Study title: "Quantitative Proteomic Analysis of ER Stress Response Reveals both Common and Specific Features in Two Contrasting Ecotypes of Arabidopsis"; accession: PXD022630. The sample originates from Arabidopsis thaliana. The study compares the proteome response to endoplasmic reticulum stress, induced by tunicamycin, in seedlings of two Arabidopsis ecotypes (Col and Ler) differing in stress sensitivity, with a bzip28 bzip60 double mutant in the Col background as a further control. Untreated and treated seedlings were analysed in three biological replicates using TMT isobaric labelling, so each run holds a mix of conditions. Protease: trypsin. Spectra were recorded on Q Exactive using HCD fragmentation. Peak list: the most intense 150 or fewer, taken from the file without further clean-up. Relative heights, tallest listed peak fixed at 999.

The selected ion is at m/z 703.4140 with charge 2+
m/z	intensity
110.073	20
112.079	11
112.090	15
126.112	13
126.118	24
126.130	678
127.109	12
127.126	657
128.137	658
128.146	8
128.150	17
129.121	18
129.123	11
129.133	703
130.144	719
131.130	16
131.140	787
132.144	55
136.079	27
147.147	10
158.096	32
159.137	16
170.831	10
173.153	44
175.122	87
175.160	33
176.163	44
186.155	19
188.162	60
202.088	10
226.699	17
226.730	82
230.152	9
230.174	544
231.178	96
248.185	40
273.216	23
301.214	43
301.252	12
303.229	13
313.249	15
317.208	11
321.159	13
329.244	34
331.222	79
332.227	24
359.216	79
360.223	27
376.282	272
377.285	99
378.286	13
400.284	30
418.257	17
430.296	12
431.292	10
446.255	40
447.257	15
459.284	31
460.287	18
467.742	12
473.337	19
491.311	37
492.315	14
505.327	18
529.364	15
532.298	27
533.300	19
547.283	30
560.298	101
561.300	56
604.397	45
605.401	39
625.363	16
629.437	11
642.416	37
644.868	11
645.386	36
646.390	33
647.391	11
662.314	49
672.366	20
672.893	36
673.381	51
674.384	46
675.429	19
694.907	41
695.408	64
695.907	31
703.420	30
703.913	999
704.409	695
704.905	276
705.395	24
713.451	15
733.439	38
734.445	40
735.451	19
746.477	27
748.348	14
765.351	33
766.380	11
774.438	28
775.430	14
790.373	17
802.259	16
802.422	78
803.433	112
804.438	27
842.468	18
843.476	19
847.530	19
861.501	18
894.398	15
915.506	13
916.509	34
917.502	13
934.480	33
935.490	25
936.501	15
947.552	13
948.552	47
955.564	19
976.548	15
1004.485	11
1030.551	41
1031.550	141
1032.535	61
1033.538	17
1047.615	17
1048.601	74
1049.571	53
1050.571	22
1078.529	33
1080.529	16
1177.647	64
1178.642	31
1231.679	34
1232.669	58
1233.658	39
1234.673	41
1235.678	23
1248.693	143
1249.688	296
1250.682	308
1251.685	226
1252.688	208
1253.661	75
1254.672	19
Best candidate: [TMT6plex]-ESNIELDK[TMT6plex]
Match probability: 0.99
Next best: -
PTMs: a TMT 6/10/11-plex tag on the N-terminus and a TMT 6/10/11-plex tag on K8 | Monoisotopic mass: 1404.7866 Da | Explained intensity: 52% | Backbone bonds with an ion: 7 of 7 | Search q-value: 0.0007
Annotated peaks:
mz,ion
376.282,y1 +K[TMT6plex]
491.311,y2 +D
604.397,y3 +L
733.439,y4 +E
1047.615,y7 +SNI
359.216,b1 +[TMT6plex]-E
446.255,b2 +S
560.298,b3 +N
673.381,b4 +I
802.422,b5 +E
915.506,b6 +L
1030.551,b7 +D
331.222,a1
418.257,a2
532.298,a3
645.386,a4
774.438,a5
694.907,precursor-NH3 2+
703.420,precursor 2+
230.174,cleaved tag
126.118,reporter
126.130,reporter
127.126,reporter
128.137,reporter
129.133,reporter
130.144,reporter
131.130,reporter
131.140,reporter
132.144,reporter isotope
231.178,cleaved tag isotope
332.227,a1 isotope
360.223,b1 isotope
377.285,y1 isotope
378.286,y1 2nd isotope
447.257,b2 isotope
492.315,y2 isotope
533.300,a3 isotope
561.300,b3 isotope
695.408,precursor-NH3 2+ isotope
695.907,precursor-NH3 2+ 2nd isotope
775.430,a5 isotope